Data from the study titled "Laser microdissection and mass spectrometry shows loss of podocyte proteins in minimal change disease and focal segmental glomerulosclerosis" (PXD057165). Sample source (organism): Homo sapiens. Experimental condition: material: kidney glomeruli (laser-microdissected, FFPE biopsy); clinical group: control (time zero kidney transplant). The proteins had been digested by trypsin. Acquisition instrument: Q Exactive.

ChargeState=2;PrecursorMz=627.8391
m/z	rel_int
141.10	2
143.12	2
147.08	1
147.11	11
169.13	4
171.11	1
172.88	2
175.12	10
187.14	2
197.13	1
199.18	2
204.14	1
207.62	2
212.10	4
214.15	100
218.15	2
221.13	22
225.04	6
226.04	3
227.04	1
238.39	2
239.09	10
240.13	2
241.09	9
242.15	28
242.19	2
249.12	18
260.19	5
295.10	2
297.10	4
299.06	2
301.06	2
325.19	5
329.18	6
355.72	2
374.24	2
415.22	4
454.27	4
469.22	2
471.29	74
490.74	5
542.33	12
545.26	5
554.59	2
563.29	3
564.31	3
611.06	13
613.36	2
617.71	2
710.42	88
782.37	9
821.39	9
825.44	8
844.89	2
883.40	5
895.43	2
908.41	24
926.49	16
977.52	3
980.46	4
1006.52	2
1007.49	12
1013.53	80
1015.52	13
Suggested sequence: [+57.0215]-ALSTDPAAPNLK
Probability correct: 75%
Observed mass: 1253.664 Da
Assignments: y_1 at 147.11, y_2 at 260.19, y_3 at 374.24, y_4 at 471.29, y_5 at 542.33, y_6 at 613.36, y_7 at 710.42, y_7^2+ at 355.72, y_8 at 825.44, y_9 at 926.49, y_10 at 1013.53, b_2 at 242.15, b_3 at 329.18, b_5 at 545.26, y_2-H2O at 242.19, y_4-NH3 at 454.27, a_2 at 214.15, PN internal at 212.10, PAA internal at 240.13, PNL internal at 325.19, PAAPNL internal at 564.31